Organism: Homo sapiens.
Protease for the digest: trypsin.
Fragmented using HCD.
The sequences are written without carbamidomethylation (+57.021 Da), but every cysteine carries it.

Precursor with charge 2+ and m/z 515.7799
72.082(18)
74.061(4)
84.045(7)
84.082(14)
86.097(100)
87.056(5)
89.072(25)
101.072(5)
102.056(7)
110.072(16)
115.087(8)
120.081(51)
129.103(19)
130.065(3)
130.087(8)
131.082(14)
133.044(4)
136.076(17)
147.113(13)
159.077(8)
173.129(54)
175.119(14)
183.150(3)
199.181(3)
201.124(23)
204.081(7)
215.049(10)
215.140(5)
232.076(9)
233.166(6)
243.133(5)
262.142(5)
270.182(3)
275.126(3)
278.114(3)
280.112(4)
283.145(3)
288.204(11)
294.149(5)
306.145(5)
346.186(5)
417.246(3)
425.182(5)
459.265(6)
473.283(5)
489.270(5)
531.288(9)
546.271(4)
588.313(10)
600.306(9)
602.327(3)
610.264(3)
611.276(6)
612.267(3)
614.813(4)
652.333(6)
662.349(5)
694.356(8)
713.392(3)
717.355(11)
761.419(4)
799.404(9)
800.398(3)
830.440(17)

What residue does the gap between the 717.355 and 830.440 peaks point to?
The residue matching the gap of 113.085 is leucine or isoleucine (L/I), residue mass 113.084.

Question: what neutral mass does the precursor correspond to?
1029.545 Da, where the mass equals 2 times (m/z − 1.00728).

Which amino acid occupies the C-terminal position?
Arginine, R.

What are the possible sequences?
  TVLEEIGNR	99%

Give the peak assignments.
y1 = 175.12 | y3 = 346.19 | y4 = 459.27 | y5 = 588.31 | y6 = 717.36 | y7 = 830.44 | b2 = 201.12 | a1 = 74.06 | a2 = 173.13 | Imm-V = 72.08 | Imm-E-18 = 84.05 | Imm-L/I = 86.10 | Imm-N = 87.06 | Imm-E = 102.06